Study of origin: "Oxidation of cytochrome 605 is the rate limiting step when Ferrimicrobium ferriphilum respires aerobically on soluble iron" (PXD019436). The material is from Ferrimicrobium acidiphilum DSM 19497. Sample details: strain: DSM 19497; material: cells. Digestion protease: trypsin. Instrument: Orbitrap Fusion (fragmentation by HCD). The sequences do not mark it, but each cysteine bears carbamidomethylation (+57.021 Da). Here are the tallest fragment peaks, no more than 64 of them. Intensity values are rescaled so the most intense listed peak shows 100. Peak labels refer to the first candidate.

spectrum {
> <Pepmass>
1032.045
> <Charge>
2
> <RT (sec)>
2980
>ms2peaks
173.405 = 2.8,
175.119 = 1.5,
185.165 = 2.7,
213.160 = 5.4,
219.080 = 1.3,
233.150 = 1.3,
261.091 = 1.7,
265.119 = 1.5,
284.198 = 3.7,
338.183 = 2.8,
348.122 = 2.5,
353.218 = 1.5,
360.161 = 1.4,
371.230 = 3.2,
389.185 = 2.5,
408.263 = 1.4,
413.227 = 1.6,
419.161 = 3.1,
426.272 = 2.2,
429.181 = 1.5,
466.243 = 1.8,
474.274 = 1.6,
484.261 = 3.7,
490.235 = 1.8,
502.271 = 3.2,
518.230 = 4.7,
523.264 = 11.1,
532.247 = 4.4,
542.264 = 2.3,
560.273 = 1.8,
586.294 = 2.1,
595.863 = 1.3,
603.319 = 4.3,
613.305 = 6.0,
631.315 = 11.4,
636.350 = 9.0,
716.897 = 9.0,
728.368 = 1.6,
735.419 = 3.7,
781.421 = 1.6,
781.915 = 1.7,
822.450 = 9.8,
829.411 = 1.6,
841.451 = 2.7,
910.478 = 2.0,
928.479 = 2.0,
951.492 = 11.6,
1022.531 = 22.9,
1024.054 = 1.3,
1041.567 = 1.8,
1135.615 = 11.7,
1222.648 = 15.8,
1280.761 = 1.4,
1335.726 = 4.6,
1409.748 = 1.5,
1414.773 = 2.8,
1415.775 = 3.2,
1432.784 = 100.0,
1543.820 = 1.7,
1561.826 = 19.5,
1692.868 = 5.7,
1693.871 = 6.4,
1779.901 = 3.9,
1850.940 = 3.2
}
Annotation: y1 +R = 175.12, y2 +Y = 338.18, y3 +Q = 466.24, y4 +G = 523.26, y5 +L = 636.35, y6 +V = 735.42, y7 +S = 822.45, y8 +E = 951.49, y9 +A = 1022.53, y10 +L = 1135.62, y11 +S = 1222.65, y12 +L = 1335.73, y13 +P = 1432.78, y13(2+) = 716.90, y14 +E = 1561.83, y14(2+) = 781.42, y15 +M = 1692.87, y16 +S = 1779.90, y17 +A = 1850.94, b2 +VL = 213.16, b3 +A = 284.20, b4 +S = 371.23, b5 +M = 502.27, b6 +E = 631.32, b7 +P = 728.37, b8 +L = 841.45, b9 +S = 928.48, b10 +L = 1041.57, y11-NH3(2+) = 603.32, y13-H2O = 1414.77, y14-H2O = 1543.82, b4-H2O = 353.22, b5-H2O = 484.26, b6-H2O = 613.31, b9-H2O = 910.48, b14-H2O = 1409.75, a2 = 185.17, a5 = 474.27, internal-SM = 219.08, internal-ME = 261.09, internal-SME = 348.12, internal-ASME = 419.16, y13-H2O+i = 1415.78, y15+i = 1693.87
Top hit: VLASMEPLSLAESVLGQYR - 99%
PTMs: none
Intensity explained: 89%
Protein match: Glucose-6-phosphate 1-dehydrogenase (zwf1, A0A0D8FXE6)
Species: Ferrimicrobium acidiphilum
Measured neutral mass: 2062.075 Da